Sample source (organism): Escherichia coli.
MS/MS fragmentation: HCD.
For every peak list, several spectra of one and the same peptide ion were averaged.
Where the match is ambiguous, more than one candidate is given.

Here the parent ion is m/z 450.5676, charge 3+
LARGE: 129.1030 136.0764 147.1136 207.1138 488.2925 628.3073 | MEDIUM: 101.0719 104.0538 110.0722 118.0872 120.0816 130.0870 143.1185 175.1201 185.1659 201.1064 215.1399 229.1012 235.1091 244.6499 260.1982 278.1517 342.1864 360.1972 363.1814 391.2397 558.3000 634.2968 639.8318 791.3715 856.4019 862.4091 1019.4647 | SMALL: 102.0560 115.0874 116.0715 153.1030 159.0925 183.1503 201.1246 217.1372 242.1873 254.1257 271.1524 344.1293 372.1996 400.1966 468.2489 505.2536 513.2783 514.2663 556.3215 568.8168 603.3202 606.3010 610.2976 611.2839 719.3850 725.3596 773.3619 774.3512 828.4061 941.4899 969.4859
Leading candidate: AYNRELDPMIK
Estimated probability: 99%
Monoisotopic mass: 1348.6809 Da
Intensity explained: 64%
Bonds covered: 9 of 10
From protein: Formate acetyltransferase 1 (pflB, P09373)
Species: Escherichia coli
Order not shown by the fragments: N3-R4
Annotation: {"102.06": "E immonium", "104.05": "M immonium", "129.10": "y1-H2O", "130.09": "y1-NH3", "136.08": "Y immonium", "147.11": "y1", "201.11": "internal PM-CO", "207.11": "a2", "229.10": "internal PM", "235.11": "b2", "242.19": "y2-H2O", "244.65": "y4^2", "260.20": "y2", "271.15": "internal NR", "342.19": "internal PMI", "344.13": "internal DPM", "391.24": "y3", "400.20": "internal NRE", "488.29": "y4", "505.25": "b4", "513.28": "internal NREL", "514.27": "internal RELD", "558.30": "y9^2", "603.32": "y5", "606.30": "a5", "634.30": "b5", "639.83": "y10^2", "862.41": "b7"}